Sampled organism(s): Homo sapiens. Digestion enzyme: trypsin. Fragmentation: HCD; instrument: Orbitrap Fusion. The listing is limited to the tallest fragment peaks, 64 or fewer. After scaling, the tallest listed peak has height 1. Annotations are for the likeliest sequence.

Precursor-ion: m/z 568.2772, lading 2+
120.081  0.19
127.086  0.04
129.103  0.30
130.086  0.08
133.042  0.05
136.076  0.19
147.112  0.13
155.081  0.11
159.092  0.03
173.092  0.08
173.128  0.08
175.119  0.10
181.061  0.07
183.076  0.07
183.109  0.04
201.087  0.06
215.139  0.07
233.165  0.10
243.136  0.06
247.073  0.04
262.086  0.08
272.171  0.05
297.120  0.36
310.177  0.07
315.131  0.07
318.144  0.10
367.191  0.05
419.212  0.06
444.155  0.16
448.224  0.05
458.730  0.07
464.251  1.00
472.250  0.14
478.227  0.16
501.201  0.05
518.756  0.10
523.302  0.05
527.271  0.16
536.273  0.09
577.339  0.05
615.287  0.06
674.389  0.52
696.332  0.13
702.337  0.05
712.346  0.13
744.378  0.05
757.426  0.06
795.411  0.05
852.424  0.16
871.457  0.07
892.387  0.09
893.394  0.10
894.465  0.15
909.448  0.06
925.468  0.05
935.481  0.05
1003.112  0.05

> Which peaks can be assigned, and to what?
y1 (147.112) | y2 (310.177) | y3 (367.191) | y4 (464.251) | y5 (577.339) | y6 (674.389) | y8 (935.481) | b2 (201.087) | b3 (315.131) | y1-H2O (129.103) | y1-NH3 (130.086) | y7-CH4SO (757.426) | b2-H2O (183.076) | b3-H2O (297.120) | b4-H2O (444.155) | a2 (173.092) | internal PG-CO (127.086) | internal PG (155.081) | internal NM[Oxidation] (262.086) | internal PGY (318.144) | imm. Y (136.076)

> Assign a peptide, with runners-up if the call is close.
EANM[Oxidation]PLPGYK (0.99)

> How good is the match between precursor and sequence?
From the calculated m/z, 568.2762, an error of +1.7 ppm follows.